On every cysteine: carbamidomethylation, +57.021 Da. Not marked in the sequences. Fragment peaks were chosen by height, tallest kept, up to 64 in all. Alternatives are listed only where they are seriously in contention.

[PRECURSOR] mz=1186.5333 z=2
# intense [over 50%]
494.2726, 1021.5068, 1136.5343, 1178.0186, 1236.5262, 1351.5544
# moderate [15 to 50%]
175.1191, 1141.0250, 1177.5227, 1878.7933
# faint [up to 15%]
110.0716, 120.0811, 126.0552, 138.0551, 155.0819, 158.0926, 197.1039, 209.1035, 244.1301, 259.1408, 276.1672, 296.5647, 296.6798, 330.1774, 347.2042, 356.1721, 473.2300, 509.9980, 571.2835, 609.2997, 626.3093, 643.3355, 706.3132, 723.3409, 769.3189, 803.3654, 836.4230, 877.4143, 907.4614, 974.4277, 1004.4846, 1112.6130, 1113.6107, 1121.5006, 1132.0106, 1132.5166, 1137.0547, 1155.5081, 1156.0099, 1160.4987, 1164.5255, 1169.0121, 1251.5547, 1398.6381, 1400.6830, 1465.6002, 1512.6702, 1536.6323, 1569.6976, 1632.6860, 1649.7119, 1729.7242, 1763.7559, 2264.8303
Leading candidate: GRVCGLCGNFDDNAINDFATR - 0.99
Modifications: only the fixed ones | Formula: C97H150N32O34S2 | Calculated monoisotopic mass: 2371.0434 Da | Cleavages seen: 16 of 20 | Species: Homo sapiens | Observed mass: 2371.052 Da | Order taken from the database: G1-C4, G5-L6
Assigned peaks:
y1: 175.1191
y2: 276.1672
y3: 347.2042
y4: 494.2726
y5: 609.2997
y6: 723.3409
y7: 836.4230
y8: 907.4614
y9: 1021.5068
y10: 1136.5343
y11: 1251.5547
y12: 1398.6381
y13: 1512.6702
y14: 1569.6976
y15: 1729.7242
b4: 473.2300
b6: 643.3355
b7: 803.3654
b9: 974.4277
b10: 1121.5006
b11: 1236.5262
b12: 1351.5544
b13: 1465.6002
b14: 1536.6323
b15: 1649.7119
b16: 1763.7559
b17: 1878.7933
y1-NH3: 158.0926
y2-NH3: 259.1408
y3-NH3: 330.1774
y6-NH3: 706.3132
y9-NH3: 1004.4846
b2-NH3: 197.1039
b6-NH3: 626.3093
b15-NH3: 1632.6860
parent-H2O^2: 1177.5227
parent-NH3^2: 1178.0186
immonium F: 120.0811

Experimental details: The sample was prepared from Homo sapiens. Experimental condition: material: stimulated saliva; extract: LysC and trypsin digest; method: nano-LC C18 reversed phase, Q Exactive HF, top12 DDA HCD. The protease used was trypsin. MS2 fragmentation method: HCD.